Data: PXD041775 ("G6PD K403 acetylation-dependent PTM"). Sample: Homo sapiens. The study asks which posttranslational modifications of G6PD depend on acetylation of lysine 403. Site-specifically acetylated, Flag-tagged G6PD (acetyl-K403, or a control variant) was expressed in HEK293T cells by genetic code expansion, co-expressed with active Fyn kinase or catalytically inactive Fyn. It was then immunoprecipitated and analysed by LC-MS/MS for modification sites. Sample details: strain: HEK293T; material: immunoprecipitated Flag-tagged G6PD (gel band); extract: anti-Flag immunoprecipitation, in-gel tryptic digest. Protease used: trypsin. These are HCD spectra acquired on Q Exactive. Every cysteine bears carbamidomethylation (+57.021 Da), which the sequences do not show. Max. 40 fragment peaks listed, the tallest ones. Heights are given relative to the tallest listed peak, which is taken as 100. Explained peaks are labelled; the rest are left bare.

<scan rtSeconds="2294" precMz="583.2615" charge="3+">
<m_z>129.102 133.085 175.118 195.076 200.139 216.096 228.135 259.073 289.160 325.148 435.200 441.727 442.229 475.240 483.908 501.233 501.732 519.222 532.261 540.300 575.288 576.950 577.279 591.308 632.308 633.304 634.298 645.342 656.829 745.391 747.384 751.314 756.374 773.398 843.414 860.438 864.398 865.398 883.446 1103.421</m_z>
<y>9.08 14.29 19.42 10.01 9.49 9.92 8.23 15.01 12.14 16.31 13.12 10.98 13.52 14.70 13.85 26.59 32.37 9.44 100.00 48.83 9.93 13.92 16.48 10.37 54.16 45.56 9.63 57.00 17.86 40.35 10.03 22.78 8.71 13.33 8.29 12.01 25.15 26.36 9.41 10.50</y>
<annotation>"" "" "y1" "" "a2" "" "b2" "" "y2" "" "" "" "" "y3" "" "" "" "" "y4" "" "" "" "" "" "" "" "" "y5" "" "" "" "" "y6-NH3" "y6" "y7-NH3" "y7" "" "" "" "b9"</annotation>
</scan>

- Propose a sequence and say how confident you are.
  1) NIHESCM[Oxidation]SQIGWNR | 98%

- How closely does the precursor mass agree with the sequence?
  Theoretical m/z 583.2595; mass error +3.5 ppm.

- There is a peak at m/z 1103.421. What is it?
  m/z 1103.421 is labelled b9, which refers to the first 9 residues (NIHESCMSQ), charge 1+.